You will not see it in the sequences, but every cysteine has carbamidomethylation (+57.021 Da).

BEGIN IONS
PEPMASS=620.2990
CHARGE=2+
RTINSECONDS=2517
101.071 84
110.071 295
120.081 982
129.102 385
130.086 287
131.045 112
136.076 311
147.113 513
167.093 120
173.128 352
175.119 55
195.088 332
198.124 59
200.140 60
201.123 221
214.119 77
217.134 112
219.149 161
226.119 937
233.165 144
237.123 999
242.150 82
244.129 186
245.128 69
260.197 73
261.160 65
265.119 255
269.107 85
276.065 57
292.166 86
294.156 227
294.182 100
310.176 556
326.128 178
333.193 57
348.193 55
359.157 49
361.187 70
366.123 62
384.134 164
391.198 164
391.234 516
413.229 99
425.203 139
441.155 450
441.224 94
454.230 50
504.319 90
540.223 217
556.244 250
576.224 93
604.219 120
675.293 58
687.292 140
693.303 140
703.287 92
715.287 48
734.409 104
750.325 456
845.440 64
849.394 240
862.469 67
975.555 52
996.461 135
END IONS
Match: (+43.01)-SLFVGHMDYK
Probability: 0.99
Monoisotopic mass: 1238.5754 Da
Bond coverage: 9 of 9
Protein match: GTP-binding protein 4 (GTPBP4, Q9BZE4)
Location: 204-213
Protein's organism: Homo sapiens
Measured neutral mass: 1238.583 Da
Stretches of unproven order: none
Explained peaks: 110.071 [imm H]; 120.081 [imm F]; 129.102 [y1-H2O]; 130.086 [y1-NH3]; 131.045 [b1]; 136.076 [imm Y]; 147.113 [y1]; 167.093 [internal GH-CO]; 195.088 [internal GH]; 226.119 [b2-H2O]; 233.165 [internal LF-CO]; 244.129 [b2]; 261.160 [internal LF]; 269.107 [internal HM]; 292.166 [y2-H2O]; 294.156 [internal VGH]; 310.176 [y2]; 326.128 [internal GHM]; 384.134 [internal HMD]; 391.198 [b3]; 425.203 [y3]; 441.155 [internal GHMD]; 441.224 [internal FVGH]; 556.244 [y4]; 675.293 [y5-H2O]; 693.303 [y5]; 750.325 [y6]; 849.394 [y7]; 996.461 [y8]

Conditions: Sample from Homo sapiens. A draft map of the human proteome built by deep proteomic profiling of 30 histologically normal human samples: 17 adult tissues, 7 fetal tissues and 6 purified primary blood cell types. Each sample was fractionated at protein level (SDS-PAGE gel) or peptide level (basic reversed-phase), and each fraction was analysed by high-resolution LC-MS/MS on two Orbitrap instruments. Sample details: clinical group: histologically normal; time: adult; material: CD4+ T cells; extract: basic reversed-phase peptide fractionation; method: basic reversed-phase fractionation, LTQ Orbitrap Velos; fraction: 22. Proteins were subjected to digestion with trypsin. Ions fragmented via HCD.